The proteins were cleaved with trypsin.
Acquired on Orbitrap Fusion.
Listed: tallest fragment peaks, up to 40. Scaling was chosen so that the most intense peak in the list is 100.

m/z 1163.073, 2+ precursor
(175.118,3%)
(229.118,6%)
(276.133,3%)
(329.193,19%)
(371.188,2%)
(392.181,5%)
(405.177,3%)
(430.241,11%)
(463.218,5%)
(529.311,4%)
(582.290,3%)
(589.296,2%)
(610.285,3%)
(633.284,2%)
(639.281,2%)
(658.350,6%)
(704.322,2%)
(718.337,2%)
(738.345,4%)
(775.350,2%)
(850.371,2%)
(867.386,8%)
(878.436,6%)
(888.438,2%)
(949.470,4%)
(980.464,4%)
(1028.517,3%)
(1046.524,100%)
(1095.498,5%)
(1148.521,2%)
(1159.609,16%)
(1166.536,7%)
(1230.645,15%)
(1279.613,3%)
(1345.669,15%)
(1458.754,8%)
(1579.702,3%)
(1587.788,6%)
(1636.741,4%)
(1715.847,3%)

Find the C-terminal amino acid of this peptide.
Arginine (R)

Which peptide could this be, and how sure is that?
VEYAFQELDALPAGYEVTPGR
Probability: 99%

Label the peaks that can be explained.
y1 = 175.118, b2 = 229.118, internal FQ = 276.133, y3 = 329.193, b3 = 392.181, internal FQE = 405.177, y4 = 430.241, b4 = 463.218, y5 = 529.311, a5 = 582.290, b5 = 610.285, y6 = 658.350, b6 = 738.345, b7 = 867.386, y8 = 878.436, y9 = 949.470, b8 = 980.464, y10-H2O = 1028.517, y10 = 1046.524, b9 = 1095.498, b10-H2O = 1148.521, y11 = 1159.609, b10 = 1166.536, y12 = 1230.645, b11 = 1279.613, y13 = 1345.669, y14 = 1458.754, y15 = 1587.788, y16 = 1715.847